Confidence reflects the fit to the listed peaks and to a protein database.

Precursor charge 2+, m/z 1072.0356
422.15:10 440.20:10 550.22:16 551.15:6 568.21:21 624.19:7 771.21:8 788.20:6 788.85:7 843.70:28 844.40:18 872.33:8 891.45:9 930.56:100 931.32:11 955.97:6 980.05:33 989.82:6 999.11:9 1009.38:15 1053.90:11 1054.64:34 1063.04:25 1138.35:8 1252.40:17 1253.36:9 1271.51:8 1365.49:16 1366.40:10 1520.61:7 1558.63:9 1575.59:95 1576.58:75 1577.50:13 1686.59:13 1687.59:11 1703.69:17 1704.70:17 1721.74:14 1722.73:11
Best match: SPVGVQPILNEHTFCVGMSK
ID confidence: secure, 99%
Modified residues: none
Monoisotopic mass: 2142.0602 Da
Matched intensity: 79%
Protein: Haptoglobin-related protein (HPR, P00739)
Precursor neutral mass: 2142.057 Da
Order not fixed by the main ion series: S1-P2, G4-V5, P7-I8, C15-V16, G17-S19
Annotation: 624.19 [y6]; 771.21 [y7]; 872.33 [y8]; 1009.38 [y9]; 1138.35 [y10]; 1252.40 [y11]; 1365.49 [y12]; 1575.59 [y14]; 788.85 [y14(2+)]; 1703.69 [y15]; 930.56 [y17(2+)]; 980.05 [y18(2+)]; 440.20 [b5]; 568.21 [b6]; 891.45 [b9]; 1271.51 [b12]; 1721.74 [b16]; 999.11 [b19(2+)]; 1558.63 [y14-NH3]; 1686.59 [y15-NH3]; 550.22 [b6-H2O]; 989.82 [b19-H2O(2+)]; 422.15 [y4 or b5-H2O]; 1063.04 [prec-H2O(2+)]; 1253.36 [y11+i]; 1366.40 [y12+i]; 1576.58 [y14+i]; 1687.59 [y15-NH3+i]; 1722.73 [b16+i]

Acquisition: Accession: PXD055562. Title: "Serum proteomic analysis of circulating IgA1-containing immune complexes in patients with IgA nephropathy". Sample: Homo sapiens. The digest was prepared with trypsin. Data were collected on LTQ Orbitrap Velos. The fragment scans are low resolution (about ±0.5 m/z).